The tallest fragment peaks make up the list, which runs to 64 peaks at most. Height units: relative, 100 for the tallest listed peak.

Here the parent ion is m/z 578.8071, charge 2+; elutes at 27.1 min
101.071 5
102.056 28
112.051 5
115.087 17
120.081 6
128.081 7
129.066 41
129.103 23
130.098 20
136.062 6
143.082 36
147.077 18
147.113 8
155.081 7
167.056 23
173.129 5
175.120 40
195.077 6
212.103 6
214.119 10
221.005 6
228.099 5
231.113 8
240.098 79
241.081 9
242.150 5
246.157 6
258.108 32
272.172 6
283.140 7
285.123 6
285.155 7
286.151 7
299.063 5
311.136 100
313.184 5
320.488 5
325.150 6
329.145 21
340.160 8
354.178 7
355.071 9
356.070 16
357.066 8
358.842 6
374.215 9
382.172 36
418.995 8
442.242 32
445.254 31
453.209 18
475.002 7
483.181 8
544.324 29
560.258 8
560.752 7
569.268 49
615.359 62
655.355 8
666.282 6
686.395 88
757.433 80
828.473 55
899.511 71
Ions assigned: 311.14 [b3-H2O] | 686.40 [y7] | 757.43 [y8] | 240.10 [b2-H2O] | 899.51 [y10] | 615.36 [y6] | 828.47 [y9] | 175.12 [y1] | 382.17 [b4-H2O] | 143.08 [internal-AA] | 258.11 [b2] | 445.25 [y4] | 544.32 [y5] | 102.06 [a1] | 329.15 [b3] | 453.21 [b5-H2O] | 115.09 [internal-AA-CO] | 214.12 [internal-AAA] | 374.22 [y3] | 241.08 [b2-NH3] | 285.16 [internal-AAAA] | 286.15 [y2-NH3] | 101.07 [imm Q] | 242.15 [internal-AAV]
Match: EQAAAAAVAAQR, 99%
Elemental formula: C47H81N17O17
Monoisotopic mass: 1155.5996 Da
Precursor error: +0.0 ppm
Share of listed intensity explained: 67%
Backbone bonds with an ion: 9 of 11
Protein match: LP18708p (nocte, Q9W2U7)

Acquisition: The biological material was derived from Drosophila melanogaster. The protein sample was treated with trypsin for digestion. Which instrument and fragmentation? Q Exactive and HCD.